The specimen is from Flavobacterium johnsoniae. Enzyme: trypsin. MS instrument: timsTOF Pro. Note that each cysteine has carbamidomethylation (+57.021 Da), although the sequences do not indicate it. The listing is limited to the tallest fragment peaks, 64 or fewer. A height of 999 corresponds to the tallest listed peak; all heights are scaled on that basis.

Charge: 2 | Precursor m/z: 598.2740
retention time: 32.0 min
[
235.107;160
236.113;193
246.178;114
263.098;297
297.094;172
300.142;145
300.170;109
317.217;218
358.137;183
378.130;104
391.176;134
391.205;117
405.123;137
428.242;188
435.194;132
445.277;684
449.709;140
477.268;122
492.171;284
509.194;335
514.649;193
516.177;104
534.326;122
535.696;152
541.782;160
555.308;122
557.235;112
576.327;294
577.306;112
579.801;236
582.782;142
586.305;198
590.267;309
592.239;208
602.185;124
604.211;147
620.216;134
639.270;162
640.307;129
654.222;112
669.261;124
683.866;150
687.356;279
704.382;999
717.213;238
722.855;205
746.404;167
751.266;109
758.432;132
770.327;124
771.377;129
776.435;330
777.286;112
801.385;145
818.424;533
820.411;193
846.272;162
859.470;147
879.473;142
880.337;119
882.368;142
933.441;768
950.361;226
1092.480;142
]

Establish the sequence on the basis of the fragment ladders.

Charge 2+ and m/z 598.2740 put the neutral mass of the precursor at 1194.533 Da.

Start at 19.018 (water plus a proton) and follow the y series from the C-terminus:
y2 246.178: +227.160 = possibly K + V (order not shown)
y3 317.217: +71.039 = A
y4 445.277: +128.060 = Q
y5 576.327: +131.050 = M
y6 704.382: +128.055 = Q
y7 818.424: +114.042 = N
y8 933.441: +115.017 = D
End of the y ladder to MH+: 262.10 = possibly D + F, or M + M (order not shown)

b ladder, starting at 1.007 for a proton, read from the N-terminus:
b2 263.098: +262.091 = possibly D + F, or M + M (order not shown)
b3 378.130: +115.032 = D
b4 492.171: +114.041 = N
b6 751.266: +259.095 = possibly C(+57.02) + V, or M + Q (order not shown)
b8 950.361: +199.095 = possibly A + Q (order not shown)
What is left from the last b ion to MH+ less water: 227.17 = possibly K + V (order not shown)

Partial sequence: [gap 262.091]DNQMQA[gap 227.160].

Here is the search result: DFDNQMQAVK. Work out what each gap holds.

The gap of 262.091 is DF, calculated 262.095.
The gap of 227.160 is VK, calculated 227.163.
The whole peptide comes to 1194.534 Da, against 1194.533 measured.

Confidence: confident, 99%
Peak identities: 235.107 = a2, 246.178 = y2, 263.098 = b2, 317.217 = y3, 358.137 = DNQ internal, 378.130 = b3, 445.277 = y4, 492.171 = b4, 576.327 = y5, 687.356 = y6-NH3, 704.382 = y6, 751.266 = b6, 801.385 = y7-NH3, 818.424 = y7, 933.441 = y8, 950.361 = b8